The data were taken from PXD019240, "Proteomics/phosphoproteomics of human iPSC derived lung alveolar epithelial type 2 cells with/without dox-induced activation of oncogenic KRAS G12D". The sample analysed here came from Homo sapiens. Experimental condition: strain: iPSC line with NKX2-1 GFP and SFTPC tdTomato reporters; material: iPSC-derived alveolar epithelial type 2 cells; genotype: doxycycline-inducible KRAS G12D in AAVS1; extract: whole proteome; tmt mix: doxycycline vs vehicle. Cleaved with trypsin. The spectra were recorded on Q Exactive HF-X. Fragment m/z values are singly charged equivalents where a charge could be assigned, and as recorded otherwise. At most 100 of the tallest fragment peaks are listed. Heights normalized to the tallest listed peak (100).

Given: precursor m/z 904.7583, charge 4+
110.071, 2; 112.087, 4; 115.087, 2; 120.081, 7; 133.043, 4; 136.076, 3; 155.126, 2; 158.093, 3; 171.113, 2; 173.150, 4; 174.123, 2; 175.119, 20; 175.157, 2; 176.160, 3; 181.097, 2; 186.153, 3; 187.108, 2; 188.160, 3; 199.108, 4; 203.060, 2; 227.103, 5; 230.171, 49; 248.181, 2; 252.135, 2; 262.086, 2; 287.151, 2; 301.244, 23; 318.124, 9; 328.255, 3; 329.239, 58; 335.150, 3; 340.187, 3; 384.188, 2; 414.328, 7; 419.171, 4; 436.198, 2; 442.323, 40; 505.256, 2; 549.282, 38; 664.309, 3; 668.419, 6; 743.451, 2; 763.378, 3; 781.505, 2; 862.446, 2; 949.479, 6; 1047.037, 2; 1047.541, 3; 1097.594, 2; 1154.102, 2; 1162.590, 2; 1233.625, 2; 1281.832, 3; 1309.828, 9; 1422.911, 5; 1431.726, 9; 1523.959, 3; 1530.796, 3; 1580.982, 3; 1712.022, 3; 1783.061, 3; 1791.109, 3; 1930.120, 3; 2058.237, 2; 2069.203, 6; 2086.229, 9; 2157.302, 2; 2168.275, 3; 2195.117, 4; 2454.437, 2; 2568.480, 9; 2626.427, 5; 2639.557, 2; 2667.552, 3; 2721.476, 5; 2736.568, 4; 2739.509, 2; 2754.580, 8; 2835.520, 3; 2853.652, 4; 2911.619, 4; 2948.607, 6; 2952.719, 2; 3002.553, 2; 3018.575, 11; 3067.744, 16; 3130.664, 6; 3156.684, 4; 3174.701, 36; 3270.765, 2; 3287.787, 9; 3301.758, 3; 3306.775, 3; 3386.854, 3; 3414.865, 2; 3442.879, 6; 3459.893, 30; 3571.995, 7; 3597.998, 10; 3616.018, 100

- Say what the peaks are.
  175.119 y1 +R | 335.150 y2 +C[+57.0215] | 436.198 y3 +T | 549.282 y4 +L | 664.309 y5 +D | 763.378 y6 +V | 862.446 y7 +V | 949.479 y8 +S | 1162.590 y10 +NV | 1233.625 y11 +A | 1431.726 y13 +PT | 1530.796 y14 +V | 1047.037 y19^2 | 1154.102 y21^2 +LT | 2721.476 y23 +GK[+229.1629] | 2835.520 y24 +N | 2948.607 y25 +L | 3174.701 y27 +PE | 3287.787 y28 +I | 329.239 b1 +[+229.1629]-V | 442.323 b2 +I | 668.419 b4 +PE | 781.505 b5 +L | 1309.828 b8 +NGK[+229.1629] | 1422.911 b9 +L | 1523.959 b10 +T | 1580.982 b11 +G | 1712.022 b12 +M | 1783.061 b13 +A | 1930.120 b14 +F | 2086.229 b15 +R | 2454.437 b19 | 2568.480 b20 +N | 2667.552 b21 +V | 2754.580 b22 +S | 2853.652 b23 +V | 2952.719 b24 +V | 3067.744 b25 +D | 158.093 y1-NH3 | 318.124 y2-NH3 | 419.171 y3-NH3 | 3156.684 y27-H2O | 3270.765 y28-NH3 | 2069.203 b15-NH3 | 2168.275 b16-NH3 | 2736.568 b22-H2O | 301.244 a1 | 414.328 a2 | 1281.832 a8 | 2058.237 a15 | 2639.557 a21 | 3616.018 parent | 171.113 PT-CO internal | 181.097 PT-H2O internal | 187.108 VS internal | 199.108 PT internal | 227.103 PE internal | 262.086 TC[+57.0215] internal | 340.187 IPE internal | 384.188 PTAN internal | 112.087 R-NH3 immonium | 120.081 F immonium | 133.043 C(cam) immonium | 230.171 cleaved tag | 1047.541 y19^2 isotope

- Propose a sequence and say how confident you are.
  [+229.1629]-VIPELNGK[+229.1629]LTGMAFRVPTANVSVVDLTC[+57.0215]R (confidence 0.99)

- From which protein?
  Glyceraldehyde-3-phosphate dehydrogenase (GAPDH, P04406), residues 220 to 248.